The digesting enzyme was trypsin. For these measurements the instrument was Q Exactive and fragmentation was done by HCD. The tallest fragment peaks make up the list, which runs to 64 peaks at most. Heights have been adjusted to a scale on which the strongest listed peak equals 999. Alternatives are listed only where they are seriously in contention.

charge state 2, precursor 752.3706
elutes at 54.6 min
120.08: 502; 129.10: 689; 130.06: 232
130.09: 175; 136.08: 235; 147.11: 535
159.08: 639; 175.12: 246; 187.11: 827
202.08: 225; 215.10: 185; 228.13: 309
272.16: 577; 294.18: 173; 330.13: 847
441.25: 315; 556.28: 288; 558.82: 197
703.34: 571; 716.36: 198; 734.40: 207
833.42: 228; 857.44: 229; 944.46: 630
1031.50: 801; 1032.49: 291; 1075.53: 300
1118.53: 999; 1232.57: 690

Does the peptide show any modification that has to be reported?
No, none to report.

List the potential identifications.
#1 TGLNSSSSTIDFFK (very strong, 99%)

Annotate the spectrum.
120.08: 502 imm(F); 129.10: 689 y1-H2O; 130.06: 232 ?
130.09: 175 y1-NH3; 136.08: 235 ?; 147.11: 535 y1
159.08: 639 b2; 175.12: 246 ?; 187.11: 827 ?
202.08: 225 internal NS; 215.10: 185 ?; 228.13: 309 internal LN
272.16: 577 b3; 294.18: 173 y2; 330.13: 847 ?
441.25: 315 y3; 556.28: 288 y4; 558.82: 197 ?
703.34: 571 ?; 716.36: 198 ?; 734.40: 207 ?
833.42: 228 ?; 857.44: 229 y7; 944.46: 630 y8
1031.50: 801 y9; 1032.49: 291 ?; 1075.53: 300 ?
1118.53: 999 y10; 1232.57: 690 y11